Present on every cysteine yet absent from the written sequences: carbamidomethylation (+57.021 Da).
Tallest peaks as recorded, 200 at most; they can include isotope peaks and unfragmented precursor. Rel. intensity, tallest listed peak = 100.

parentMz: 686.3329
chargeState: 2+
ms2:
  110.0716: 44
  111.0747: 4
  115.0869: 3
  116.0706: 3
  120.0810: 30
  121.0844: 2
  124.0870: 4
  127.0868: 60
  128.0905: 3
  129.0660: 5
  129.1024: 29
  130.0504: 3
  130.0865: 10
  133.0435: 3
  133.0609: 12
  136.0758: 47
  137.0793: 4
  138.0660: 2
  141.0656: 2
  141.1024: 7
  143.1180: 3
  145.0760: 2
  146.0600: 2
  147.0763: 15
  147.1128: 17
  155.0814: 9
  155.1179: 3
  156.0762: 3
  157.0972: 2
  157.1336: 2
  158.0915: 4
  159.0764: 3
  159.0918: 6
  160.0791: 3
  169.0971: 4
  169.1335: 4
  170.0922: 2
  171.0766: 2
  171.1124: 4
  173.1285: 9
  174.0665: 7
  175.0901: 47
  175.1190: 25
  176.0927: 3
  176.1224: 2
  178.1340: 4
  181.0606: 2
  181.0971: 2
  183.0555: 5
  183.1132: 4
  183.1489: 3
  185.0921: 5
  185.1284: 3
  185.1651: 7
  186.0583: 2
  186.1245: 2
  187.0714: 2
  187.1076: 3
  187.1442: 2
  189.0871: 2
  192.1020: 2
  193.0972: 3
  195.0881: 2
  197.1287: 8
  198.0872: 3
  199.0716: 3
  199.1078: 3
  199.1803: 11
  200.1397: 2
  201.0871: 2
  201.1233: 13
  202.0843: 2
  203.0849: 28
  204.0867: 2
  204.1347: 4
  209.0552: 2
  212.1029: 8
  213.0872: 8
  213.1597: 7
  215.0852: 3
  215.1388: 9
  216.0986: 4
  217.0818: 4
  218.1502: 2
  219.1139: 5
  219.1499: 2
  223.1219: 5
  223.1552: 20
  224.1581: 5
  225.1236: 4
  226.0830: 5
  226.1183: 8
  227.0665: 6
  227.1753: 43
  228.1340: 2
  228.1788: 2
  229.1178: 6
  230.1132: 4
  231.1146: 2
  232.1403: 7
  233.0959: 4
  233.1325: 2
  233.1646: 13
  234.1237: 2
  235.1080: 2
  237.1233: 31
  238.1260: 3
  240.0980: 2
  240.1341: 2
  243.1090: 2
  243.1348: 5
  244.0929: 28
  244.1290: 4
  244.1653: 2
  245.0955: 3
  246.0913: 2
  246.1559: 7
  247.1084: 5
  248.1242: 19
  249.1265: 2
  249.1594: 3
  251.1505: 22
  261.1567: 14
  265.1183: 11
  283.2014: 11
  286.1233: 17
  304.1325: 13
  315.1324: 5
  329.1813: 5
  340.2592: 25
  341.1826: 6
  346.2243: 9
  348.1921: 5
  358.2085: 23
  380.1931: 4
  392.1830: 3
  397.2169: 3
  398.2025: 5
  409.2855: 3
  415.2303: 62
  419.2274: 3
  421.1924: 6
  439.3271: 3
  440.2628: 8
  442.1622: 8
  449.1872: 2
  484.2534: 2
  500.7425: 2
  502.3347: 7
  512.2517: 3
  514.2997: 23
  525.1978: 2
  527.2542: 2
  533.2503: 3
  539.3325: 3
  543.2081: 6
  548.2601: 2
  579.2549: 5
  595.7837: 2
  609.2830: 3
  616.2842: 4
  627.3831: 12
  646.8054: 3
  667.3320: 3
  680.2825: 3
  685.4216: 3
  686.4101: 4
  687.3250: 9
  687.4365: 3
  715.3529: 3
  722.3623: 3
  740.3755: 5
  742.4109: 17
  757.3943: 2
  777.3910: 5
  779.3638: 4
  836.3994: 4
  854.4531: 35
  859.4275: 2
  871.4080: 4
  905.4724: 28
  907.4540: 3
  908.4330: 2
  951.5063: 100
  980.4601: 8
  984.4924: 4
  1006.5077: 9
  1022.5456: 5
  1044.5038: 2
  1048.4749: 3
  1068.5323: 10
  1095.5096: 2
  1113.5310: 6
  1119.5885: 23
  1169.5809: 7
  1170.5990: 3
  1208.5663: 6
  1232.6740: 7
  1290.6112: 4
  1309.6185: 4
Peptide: AMTYYDIVGPNK 0.99
Modified residues: none
Elemental formula: C62H94N14O19S
Calculated mass: 1370.6540 Da
Intensity explained: 28%
Observed mass: 1370.651 Da
Fragment assignments: 147.1128 -> y1 | 261.1567 -> y2 | 358.2085 -> y3 | 415.2303 -> y4 | 514.2997 -> y5 | 627.3831 -> y6 | 742.4109 -> y7 | 905.4724 -> y8 | 1068.5323 -> y9 | 1169.5809 -> y10 | 203.0849 -> b2 | 304.1325 -> b3 | 129.1024 -> y1-H2O | 130.0865 -> y1-NH3 | 244.1290 -> y2-NH3 | 341.1826 -> y3-NH3 | 397.2169 -> y4-H2O | 398.2025 -> y4-NH3 | 286.1233 -> b3-H2O | 449.1872 -> b4-H2O | 175.0901 -> a2 | 392.1830 -> int. YDI | 442.1622 -> int. YYD | 543.2081 -> int. TYYD | 136.0758 -> imm. Y | 137.0793 -> imm. Y M+1 | 176.0927 -> a2 M+1 | 204.0867 -> b2 M+1

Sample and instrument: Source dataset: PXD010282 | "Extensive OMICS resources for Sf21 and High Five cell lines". Species in the dataset: Spodoptera frugiperda and Trichoplusia ni. Recorded for this sample: strain: Sf21; material: cells; extract: tryptic peptides, high pH reversed-phase prefractionated; method: MaxQuant Andromeda peak list, HCD FTMS. Protein cleavage by trypsin. Where isotope peaks gave a fragment's charge, it was converted to its singly charged m/z.